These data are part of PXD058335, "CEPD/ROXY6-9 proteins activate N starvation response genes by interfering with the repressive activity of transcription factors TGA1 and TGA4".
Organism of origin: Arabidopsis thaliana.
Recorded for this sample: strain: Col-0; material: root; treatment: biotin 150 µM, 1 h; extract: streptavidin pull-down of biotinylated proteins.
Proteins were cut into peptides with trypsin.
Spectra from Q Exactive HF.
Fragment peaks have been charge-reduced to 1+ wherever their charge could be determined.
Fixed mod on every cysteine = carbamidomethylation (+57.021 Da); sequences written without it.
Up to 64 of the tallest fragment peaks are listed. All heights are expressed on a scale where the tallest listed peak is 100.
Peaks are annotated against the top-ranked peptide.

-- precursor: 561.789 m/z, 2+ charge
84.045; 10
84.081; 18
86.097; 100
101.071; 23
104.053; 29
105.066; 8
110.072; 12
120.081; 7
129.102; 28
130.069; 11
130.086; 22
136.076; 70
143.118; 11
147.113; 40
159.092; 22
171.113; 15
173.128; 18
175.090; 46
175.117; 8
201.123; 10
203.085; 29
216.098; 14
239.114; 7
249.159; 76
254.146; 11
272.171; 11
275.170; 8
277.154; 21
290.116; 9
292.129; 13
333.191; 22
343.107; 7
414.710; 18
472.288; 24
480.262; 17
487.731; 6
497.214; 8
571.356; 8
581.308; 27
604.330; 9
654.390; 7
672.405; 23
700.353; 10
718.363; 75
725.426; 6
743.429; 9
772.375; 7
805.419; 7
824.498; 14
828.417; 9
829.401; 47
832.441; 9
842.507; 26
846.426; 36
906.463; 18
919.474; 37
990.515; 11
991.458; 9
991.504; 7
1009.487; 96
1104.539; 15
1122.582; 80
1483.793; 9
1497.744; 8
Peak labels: [(84.045, "immonium Q-NH3"), (84.081, "immonium K-NH3"), (86.097, "immonium L/I"), (101.071, "immonium Q"), (110.072, "immonium H"), (120.081, "immonium F"), (129.102, "y1-H2O"), (130.086, "y1-NH3"), (136.076, "immonium Y"), (147.113, "y1"), (159.092, "immonium W"), (239.114, "int(HT)"), (249.159, "a2"), (277.154, "b2"), (292.129, "int(YQ)"), (333.191, "y2"), (414.710, "y6-H2O²⁺"), (480.262, "y3"), (581.308, "y4"), (700.353, "y5-H2O"), (718.363, "y5"), (772.375, "b6-H2O"), (828.417, "y6-H2O"), (829.401, "y6-NH3"), (846.426, "y6"), (1009.487, "y7")]
Possible sequences: {"IYQHTFWK": 0.99}
Mods: none; Molecular formula: C56H75N13O12; Bond coverage: 7 of 7; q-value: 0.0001